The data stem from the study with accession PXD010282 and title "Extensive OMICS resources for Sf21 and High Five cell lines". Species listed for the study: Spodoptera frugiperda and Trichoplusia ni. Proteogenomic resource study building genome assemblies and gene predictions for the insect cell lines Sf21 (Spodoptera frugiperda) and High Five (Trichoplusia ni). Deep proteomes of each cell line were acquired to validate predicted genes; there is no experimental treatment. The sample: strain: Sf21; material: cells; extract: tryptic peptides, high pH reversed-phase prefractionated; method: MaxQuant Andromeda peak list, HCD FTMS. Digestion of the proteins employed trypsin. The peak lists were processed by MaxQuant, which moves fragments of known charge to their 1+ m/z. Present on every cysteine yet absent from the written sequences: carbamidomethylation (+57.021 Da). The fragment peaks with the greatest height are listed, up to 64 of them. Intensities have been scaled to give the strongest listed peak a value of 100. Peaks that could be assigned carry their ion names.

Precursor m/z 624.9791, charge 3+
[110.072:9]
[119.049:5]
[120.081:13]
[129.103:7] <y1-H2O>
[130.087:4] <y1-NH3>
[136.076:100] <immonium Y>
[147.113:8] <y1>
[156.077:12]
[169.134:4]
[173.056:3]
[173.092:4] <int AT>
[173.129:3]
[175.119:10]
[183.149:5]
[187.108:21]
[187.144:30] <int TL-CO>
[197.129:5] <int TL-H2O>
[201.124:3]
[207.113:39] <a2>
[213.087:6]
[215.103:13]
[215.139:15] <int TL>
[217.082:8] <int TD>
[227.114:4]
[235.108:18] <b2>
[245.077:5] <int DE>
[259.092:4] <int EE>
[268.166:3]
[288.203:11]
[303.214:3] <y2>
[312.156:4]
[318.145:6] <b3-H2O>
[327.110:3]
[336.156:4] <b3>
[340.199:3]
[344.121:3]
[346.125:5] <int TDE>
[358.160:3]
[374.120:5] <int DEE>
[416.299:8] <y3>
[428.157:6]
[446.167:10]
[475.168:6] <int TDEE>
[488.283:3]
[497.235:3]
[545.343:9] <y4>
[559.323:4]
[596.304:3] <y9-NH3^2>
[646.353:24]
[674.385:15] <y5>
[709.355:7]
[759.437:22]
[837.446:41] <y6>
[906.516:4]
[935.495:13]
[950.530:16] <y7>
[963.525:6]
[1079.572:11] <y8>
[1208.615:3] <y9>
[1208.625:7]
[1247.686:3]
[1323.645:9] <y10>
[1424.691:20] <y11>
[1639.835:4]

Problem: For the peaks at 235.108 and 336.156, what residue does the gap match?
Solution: Taking the difference yields 101.048, in agreement with threonine (T), residue mass 101.048.

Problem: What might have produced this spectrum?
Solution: YATLTDEEIYEELRK, 0.99

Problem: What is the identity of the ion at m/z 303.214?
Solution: Peak m/z 303.214 -> y2: the last 2 residues (RK), charge 1+.

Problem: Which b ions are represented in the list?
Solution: b2 and b3.